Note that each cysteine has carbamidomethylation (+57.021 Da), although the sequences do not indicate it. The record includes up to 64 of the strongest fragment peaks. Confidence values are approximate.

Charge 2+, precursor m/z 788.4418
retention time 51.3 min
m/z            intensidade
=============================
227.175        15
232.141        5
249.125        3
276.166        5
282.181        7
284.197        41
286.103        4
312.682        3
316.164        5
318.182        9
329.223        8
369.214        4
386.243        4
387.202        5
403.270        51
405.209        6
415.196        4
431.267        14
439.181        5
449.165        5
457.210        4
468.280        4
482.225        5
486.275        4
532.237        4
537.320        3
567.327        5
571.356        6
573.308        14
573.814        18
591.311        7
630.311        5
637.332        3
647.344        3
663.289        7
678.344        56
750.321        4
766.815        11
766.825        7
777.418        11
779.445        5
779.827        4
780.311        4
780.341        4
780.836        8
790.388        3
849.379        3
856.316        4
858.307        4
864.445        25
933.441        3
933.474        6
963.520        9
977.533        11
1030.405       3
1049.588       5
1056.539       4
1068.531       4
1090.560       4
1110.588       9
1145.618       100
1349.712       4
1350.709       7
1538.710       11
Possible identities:
- LLGFPAISVPVGYDK (confidence 0.99)
Mods: none
Formula: C76H118N16O20
Calculated monoisotopic mass: 1574.8708 Da
Precursor mass error: -1.1 ppm
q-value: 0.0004
Stretches of unproven order: P5-A6, P10-V11, G12-K15
Peak identities: 227.175 b2, 282.181 PAI internal, 284.197 b3, 316.164 FPA internal, 318.182 LGF internal, 369.214 PAIS internal, 403.270 a4, 431.267 b4, 468.280 PAISV internal, 482.225 y4, 532.237 PVGYD internal, 573.308 y11^2, 573.814 y11^2 iso1, 678.344 y6, 777.418 y7, 779.445 p-H2O^2, 864.445 y8, 977.533 y9, 1145.618 y11, 1349.712 y13

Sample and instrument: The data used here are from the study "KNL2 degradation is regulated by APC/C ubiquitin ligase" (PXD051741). organism=Arabidopsis thaliana. Experimental condition: extract: IgG bead affinity purification, in-gel tryptic digest. Proteolytic enzyme: trypsin. For these measurements the instrument was maXis.